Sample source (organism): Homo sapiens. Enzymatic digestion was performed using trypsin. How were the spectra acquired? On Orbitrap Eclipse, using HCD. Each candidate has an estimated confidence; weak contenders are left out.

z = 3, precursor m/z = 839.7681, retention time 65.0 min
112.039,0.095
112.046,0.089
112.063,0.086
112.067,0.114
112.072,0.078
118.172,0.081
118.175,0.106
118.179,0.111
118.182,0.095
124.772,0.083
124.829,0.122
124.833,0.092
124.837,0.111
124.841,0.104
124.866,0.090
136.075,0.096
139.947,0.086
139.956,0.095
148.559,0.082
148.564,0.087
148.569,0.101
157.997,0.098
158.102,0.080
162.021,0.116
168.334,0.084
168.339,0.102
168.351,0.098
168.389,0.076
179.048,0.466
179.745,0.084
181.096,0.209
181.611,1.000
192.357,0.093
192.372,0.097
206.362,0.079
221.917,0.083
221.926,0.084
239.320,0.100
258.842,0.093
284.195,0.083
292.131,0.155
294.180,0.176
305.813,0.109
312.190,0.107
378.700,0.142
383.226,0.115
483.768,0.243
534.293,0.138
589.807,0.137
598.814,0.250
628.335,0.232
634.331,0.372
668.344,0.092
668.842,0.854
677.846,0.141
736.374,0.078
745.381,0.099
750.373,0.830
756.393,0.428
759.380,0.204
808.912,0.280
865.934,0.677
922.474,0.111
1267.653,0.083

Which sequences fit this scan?
(+304.21)-ADHQPLTEASYVNLPTIALC(+57.02) - high

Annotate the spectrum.
imm(Y) at 136.075 | y1 at 179.048 | y2 at 292.131 | int. PLT-H2O at 294.180 | int. PLT at 312.190 | b4++ at 378.700 | int. PTIA at 383.226 | b6++ at 483.768 | b7++ at 534.293 | b8-H2O++ at 589.807 | b8++ at 598.814 | b3 at 628.335 | b9++ at 634.331 | b10-H2O++ at 668.842 | b10++ at 677.846 | b11-H2O++ at 750.373 | b4 at 756.393 | b11++ at 759.380 | b12++ at 808.912 | b13++ at 865.934 | b14++ at 922.474 | b9 at 1267.653